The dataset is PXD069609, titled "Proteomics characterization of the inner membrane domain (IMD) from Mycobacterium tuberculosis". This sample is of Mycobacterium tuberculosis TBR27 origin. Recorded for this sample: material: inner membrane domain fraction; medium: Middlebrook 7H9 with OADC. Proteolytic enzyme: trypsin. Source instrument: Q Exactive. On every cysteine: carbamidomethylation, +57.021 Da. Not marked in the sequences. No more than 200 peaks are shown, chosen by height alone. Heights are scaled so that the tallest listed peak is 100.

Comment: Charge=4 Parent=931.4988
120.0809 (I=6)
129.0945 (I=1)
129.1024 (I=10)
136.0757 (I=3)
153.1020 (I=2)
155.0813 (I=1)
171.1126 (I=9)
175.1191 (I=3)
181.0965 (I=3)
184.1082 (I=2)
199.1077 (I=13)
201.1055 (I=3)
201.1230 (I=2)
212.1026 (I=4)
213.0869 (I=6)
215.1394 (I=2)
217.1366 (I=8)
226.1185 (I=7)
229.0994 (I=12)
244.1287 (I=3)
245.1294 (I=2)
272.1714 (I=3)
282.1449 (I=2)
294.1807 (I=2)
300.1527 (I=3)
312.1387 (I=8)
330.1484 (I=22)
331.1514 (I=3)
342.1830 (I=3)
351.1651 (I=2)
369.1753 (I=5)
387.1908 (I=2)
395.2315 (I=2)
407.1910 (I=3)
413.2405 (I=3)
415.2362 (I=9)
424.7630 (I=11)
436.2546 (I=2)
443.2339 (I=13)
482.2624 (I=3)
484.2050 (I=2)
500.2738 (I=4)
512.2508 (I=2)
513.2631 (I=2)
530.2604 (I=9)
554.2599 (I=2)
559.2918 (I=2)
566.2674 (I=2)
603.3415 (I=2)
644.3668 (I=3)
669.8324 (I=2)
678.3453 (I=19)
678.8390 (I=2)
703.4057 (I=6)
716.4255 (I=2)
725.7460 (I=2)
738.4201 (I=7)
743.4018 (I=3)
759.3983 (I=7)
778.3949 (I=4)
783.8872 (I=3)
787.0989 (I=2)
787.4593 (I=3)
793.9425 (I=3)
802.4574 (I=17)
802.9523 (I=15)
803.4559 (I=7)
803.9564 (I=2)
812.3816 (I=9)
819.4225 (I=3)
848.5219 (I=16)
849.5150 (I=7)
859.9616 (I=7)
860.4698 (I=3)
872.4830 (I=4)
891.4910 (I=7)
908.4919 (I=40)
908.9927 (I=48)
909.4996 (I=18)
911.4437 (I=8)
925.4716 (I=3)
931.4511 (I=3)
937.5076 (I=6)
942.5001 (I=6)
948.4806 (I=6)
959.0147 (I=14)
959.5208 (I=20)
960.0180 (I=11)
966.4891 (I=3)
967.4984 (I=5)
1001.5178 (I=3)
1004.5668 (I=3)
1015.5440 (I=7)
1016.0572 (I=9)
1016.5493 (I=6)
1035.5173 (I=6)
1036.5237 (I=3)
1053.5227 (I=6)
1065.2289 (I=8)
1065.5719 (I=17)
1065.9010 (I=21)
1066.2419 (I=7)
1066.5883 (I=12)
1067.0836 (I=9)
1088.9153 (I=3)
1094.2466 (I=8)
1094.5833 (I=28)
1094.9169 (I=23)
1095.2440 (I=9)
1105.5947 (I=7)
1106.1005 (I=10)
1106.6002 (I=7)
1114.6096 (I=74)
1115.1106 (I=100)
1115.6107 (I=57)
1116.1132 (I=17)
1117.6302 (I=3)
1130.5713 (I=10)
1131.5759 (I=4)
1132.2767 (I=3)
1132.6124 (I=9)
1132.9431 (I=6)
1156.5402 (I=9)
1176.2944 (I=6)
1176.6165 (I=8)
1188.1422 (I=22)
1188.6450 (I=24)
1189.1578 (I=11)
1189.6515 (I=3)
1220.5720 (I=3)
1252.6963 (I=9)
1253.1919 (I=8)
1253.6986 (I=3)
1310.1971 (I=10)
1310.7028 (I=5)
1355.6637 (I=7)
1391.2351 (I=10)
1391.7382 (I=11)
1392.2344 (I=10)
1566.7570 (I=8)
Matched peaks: 120.0809 imm. F, 136.0757 imm. Y, 171.1126 a2, 175.1191 y1, 181.0965 b2-H2O, 199.1077 b2, 201.1055 internal PM-CO, 201.1230 internal IS, 213.0869 internal PD, 215.1394 internal TI, 217.1366 internal MI-CO, 229.0994 internal PM, 244.1287 internal DK, 245.1294 internal MI, 272.1714 y2, 312.1387 b3-H2O, 330.1484 b3, 331.1514 b3 isotope, 342.1830 internal PMI, 407.1910 internal YDK, 413.2405 internal PTTI, 415.2362 a4, 424.7630 y7^2+, 443.2339 b4, 512.2508 b5-H2O, 530.2604 b5, 554.2599 internal YDKF, 738.4201 y14^2+, 743.4018 y21^3+, 793.9425 y15-NH3^2+, 802.4574 y15^2+, 802.9523 y15^2+ isotope, 803.4559 y15^2+ 2nd isotope, 803.9564 y15^2+ 3rd isotope, 848.5219 y7, 849.5150 y7 isotope, 859.9616 y16^2+, 860.4698 y16^2+ isotope, 908.4919 y17^2+, 908.9927 y17^2+ isotope, 909.4996 y17^2+ 2nd isotope, 942.5001 b9, 959.0147 y18^2+, 959.5208 y18^2+ isotope, 960.0180 y18^2+ 2nd isotope, 1015.5440 y19^2+, 1016.0572 y19^2+ isotope, 1016.5493 y19^2+ 2nd isotope, 1065.2289 y29^3+, 1065.5719 y29^3+ isotope, 1065.9010 y29^3+ 2nd isotope, 1066.2419 y29^3+ 3rd isotope, 1094.2466 y30^3+, 1094.5833 y30^3+ isotope, 1094.9169 y30^3+ 2nd isotope, 1095.2440 y30^3+ 3rd isotope, 1106.1005 y21-NH3^2+, 1106.6002 y21-NH3^2+ isotope, 1114.6096 y21^2+, 1115.1106 y21^2+ isotope, 1115.6107 y21^2+ 2nd isotope, 1116.1132 y21^2+ 3rd isotope, 1188.1422 y22^2+, 1220.5720 b11, 1391.2351 y25^2+, 1391.7382 y25^2+ isotope, 1392.2344 y25^2+ 2nd isotope
Best match: TPMISPTTIYDKFPTLTPDQAAGVITDAIVHRPR 0.98
Chemical formula: C167H268N44O50S | Monoisotopic mass: 3721.9502 Da | Mass error: +4.3 ppm | Cleavages seen: 17 of 33 | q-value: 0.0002 | Protein: Uncharacterized oxidoreductase Rv1543 (Rv1543, P9WGS1) | Observed mass: 3721.966 Da | Stretches of unproven order: T1-P2, P6-I9, Y10-D11, P14-T15, A21-D27, A28-R32
Apparently also in the isolation window: EGLSTGLGDEGGFAPDVAGTTAALDLISR (3+, m/z 930.80): 300.1527 b3, 387.1908 b4, 603.3415 y5, 716.4255 y6, 787.4593 y7, 1117.6302 y11, 1188.6450 y12